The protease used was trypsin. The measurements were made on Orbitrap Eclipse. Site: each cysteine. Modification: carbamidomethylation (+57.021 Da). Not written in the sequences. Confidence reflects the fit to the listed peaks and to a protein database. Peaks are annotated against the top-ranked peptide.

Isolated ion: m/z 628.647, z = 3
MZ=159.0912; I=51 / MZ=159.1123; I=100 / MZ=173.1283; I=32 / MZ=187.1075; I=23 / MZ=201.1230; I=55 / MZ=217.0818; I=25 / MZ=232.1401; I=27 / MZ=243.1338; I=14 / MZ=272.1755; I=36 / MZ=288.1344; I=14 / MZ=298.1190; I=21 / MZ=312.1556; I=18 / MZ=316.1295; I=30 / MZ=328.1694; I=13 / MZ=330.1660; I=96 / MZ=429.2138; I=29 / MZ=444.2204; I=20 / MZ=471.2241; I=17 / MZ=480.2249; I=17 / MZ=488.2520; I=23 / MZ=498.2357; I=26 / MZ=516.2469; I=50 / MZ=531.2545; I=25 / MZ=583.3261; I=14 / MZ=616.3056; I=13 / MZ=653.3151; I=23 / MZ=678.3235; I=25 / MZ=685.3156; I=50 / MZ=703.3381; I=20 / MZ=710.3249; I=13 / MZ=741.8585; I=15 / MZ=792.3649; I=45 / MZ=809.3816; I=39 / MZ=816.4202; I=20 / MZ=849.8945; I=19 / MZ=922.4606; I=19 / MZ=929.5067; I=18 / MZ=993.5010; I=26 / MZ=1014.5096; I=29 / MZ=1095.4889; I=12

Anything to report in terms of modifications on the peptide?
No modification to report.

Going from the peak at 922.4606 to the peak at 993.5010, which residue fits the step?
Between the peaks lies a gap of 71.0404, matching alanine (A), for which the residue mass is 71.0371.

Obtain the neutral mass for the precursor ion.
With 1.00728 as the proton mass, (m/z − 1.00728) × 3 = 1882.919 Da.

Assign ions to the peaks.
* 173.1283 = a2
* 201.1230 = b2
* 232.1401 = y2
* 444.2204 = y4
* 488.2520 = b10-H2O^2
* 531.2545 = y5
* 678.3235 = y6
* 792.3649 = y7
* 809.3816 = b8
* 922.4606 = b9
* 993.5010 = b10

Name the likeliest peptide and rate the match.
1) LSGHEGEVLAVNFSPDGR 0.99
Probable co-eluting peptide: MPVLLSPADASR, 2+, precursor 628.84. Ions: b3 328.1694, y6 616.3056, y7 703.3381, y8 816.4202, y9 929.5067